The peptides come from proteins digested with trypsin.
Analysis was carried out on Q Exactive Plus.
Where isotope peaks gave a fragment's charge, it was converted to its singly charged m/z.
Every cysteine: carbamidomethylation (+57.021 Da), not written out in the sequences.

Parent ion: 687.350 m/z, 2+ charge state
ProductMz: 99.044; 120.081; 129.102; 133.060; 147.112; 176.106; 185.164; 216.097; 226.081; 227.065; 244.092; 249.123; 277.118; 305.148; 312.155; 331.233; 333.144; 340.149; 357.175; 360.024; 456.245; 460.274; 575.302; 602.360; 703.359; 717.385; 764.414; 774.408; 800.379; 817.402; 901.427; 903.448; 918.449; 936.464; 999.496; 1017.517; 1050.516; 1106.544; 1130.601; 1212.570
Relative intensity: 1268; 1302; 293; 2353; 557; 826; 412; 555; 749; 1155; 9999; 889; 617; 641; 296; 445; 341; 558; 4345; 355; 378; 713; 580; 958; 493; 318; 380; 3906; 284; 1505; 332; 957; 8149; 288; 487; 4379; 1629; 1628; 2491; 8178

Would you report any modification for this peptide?
No, none.

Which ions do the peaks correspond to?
{"147.112": "y1", "331.233": "y3", "460.274": "y4", "575.302": "y5", "703.359": "y6", "817.402": "y7", "918.449": "y8", "1017.517": "y9", "1130.601": "y10", "244.092": "b2", "357.175": "b3", "456.245": "b4", "129.102": "y1-H2O", "800.379": "y7-NH3", "901.427": "y8-NH3", "226.081": "b2-H2O", "227.065": "b2-NH3", "340.149": "b3-NH3", "216.097": "a2"}

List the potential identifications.
DQLVTNQDEALK (prob. 99%)

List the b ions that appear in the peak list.
b2, b3 and b4.

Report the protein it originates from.
Iron complex outermembrane recepter protein (SAMN05444388_11291, A0A1M5TY00), residues 154 to 165.

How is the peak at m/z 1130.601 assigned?
m/z 1130.601 is labelled y10, which refers to the last 10 residues (LVTNQDEALK), charge 1+.